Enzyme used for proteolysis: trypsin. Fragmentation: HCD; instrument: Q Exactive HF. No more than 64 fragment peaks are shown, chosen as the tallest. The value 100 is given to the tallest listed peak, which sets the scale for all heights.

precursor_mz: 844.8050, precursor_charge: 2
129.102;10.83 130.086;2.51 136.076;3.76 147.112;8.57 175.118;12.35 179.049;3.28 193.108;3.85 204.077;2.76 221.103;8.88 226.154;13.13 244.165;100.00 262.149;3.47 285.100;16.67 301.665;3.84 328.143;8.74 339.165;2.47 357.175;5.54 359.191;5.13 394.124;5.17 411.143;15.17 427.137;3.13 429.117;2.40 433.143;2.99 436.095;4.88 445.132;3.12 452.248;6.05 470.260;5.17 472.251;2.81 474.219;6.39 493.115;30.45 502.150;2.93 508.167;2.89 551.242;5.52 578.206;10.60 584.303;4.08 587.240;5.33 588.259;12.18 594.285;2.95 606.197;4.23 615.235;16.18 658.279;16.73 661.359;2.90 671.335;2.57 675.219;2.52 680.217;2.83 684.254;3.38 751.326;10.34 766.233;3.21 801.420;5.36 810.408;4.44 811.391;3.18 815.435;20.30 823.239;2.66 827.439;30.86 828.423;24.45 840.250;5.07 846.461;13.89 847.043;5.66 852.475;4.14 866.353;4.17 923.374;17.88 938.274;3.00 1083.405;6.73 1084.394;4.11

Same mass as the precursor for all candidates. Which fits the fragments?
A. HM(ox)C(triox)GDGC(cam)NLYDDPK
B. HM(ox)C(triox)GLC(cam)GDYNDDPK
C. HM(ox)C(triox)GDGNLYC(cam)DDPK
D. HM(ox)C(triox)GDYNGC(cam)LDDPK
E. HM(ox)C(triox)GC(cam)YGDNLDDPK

B

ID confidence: strong, 90%
Annotation:
| m/z | ion |
|---|---|
| 129.102 | y1-H2O |
| 130.086 | y1-NH3 |
| 136.076 | Imm-Y |
| 147.112 | y1 |
| 221.103 | b2-CH4SO |
| 226.154 | y2-H2O |
| 244.165 | y2 |
| 285.100 | b2 |
| 359.191 | y3 |
| 429.117 | b4-CH4SO |
| 436.095 | b3 |
| 474.219 | y4 |
| 493.115 | b4 |
| 508.167 | internal-DYND |
| 578.206 | a5 |
| 588.259 | y5 |
| 606.197 | b5 |
| 751.326 | y6 |
| 766.233 | b6 |
| 823.239 | b7 |
| 866.353 | y7 |
| 923.374 | y8 |
| 938.274 | b8 |
| 1083.405 | y9 |